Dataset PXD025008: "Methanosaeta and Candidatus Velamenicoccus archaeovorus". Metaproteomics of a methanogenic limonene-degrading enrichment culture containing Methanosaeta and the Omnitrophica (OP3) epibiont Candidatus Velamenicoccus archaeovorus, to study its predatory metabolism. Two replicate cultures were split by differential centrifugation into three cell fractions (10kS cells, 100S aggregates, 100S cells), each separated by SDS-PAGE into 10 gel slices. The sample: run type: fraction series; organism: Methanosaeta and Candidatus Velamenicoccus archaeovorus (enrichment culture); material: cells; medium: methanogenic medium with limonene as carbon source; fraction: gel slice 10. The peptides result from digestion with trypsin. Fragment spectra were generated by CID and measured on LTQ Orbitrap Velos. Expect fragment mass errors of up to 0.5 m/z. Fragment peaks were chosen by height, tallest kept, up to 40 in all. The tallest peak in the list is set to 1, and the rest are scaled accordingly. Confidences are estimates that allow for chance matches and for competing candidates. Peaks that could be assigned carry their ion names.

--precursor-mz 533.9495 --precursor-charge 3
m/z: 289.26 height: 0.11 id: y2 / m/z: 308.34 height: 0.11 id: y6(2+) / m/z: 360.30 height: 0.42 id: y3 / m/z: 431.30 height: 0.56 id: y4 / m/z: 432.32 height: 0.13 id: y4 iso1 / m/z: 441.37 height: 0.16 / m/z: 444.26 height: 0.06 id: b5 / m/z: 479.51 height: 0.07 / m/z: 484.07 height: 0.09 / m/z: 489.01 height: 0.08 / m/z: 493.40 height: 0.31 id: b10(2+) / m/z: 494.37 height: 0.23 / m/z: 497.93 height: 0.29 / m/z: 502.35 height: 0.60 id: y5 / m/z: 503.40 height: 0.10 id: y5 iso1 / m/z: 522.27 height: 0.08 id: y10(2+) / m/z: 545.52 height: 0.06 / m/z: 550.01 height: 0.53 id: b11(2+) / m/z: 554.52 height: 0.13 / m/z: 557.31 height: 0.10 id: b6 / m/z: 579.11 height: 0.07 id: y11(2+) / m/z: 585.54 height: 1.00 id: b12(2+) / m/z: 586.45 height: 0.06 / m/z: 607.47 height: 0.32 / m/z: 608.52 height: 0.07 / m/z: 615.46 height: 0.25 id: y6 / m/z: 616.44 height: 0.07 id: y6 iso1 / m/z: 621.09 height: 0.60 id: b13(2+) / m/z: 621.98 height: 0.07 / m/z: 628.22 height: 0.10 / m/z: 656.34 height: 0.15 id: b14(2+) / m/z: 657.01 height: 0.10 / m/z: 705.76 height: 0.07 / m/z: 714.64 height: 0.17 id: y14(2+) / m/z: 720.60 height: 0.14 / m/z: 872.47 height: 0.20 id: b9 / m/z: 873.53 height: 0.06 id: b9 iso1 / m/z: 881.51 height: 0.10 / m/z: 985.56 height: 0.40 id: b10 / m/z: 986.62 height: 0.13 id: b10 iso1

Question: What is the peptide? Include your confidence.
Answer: TAEAALADEIIAAANR [99%]

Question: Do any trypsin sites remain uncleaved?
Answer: It has none.